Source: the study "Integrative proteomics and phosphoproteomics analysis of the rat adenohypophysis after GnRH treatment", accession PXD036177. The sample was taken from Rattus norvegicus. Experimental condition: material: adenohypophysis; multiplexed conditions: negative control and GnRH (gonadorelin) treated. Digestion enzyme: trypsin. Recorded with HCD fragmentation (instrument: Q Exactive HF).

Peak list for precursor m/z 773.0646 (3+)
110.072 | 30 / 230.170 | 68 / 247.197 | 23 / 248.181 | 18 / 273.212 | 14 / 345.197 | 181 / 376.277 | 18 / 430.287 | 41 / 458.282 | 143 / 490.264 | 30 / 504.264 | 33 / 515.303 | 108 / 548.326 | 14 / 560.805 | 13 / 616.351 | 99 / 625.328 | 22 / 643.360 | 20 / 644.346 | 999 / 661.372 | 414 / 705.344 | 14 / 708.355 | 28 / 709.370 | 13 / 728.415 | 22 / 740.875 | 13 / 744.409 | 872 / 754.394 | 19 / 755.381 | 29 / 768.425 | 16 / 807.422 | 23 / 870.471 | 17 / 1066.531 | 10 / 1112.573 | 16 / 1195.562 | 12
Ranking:
1. (tmt)-VTNSHPNPEPENLSVGPGSR	uncertain, 60%
Ions assigned:
mz,ion
230.170,intact tag
430.287,b2
490.264,b7^2
110.072,immonium H
768.425,b5
1112.573,y11